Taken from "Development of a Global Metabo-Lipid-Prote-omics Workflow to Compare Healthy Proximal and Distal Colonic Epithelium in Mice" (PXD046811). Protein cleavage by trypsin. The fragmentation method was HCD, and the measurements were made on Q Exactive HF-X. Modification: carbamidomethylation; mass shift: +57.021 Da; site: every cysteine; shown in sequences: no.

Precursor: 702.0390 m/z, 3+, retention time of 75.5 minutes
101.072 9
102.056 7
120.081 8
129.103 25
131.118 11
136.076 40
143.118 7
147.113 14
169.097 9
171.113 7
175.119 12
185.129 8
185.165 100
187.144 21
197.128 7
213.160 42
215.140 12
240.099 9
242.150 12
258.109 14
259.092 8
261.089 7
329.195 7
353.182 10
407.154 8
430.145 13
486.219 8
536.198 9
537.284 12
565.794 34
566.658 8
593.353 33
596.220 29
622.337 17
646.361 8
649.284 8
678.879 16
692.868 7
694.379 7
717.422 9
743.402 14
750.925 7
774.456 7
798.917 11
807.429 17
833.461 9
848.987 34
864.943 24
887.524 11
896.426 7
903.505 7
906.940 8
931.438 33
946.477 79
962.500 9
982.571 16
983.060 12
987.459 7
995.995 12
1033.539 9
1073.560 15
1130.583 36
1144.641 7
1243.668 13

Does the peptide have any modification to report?
No, there is none to report.

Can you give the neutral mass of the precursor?
The neutral mass is 2103.095 Da, from (m/z − 1.00728) × 3.

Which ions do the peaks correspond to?
185.17 [a2+] | 946.48 [y17++] | 213.16 [b2+] | 136.08 [imm Y] | 1130.58 [y11+] | 565.79 [y11++] | 864.94 [y16++] | 807.43 [y15++] | 622.34 [y12++] | 678.88 [y13++] | 1073.56 [y10+] | 743.40 [y14++] | 258.11 [internal-QE] | 1243.67 [y12+] | 175.12 [y1+] | 537.28 [y10++] | 798.92 [y15-NH3++] | 536.20 [internal-YDQE] | 101.07 [imm Q] | 240.10 [internal-QE-H2O] | 185.13 [internal-AL] | 407.15 [internal-YDQ] | 486.22 [internal-DQEL] | 143.12 [internal-LG-CO] | 774.46 [y7+] | 102.06 [imm E] | 171.11 [internal-LG]

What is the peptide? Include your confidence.
LVYDQELLGPSDKSEAALR
Estimated probability: 99%
Could also be: -

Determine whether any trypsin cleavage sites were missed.
1 (after K13).

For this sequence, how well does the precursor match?
The deviation from the calculated m/z of 702.0355 is +4.9 ppm.

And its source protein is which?
MICOS complex subunit MIC13 (Micos13, Q8R404), residues 24 to 42.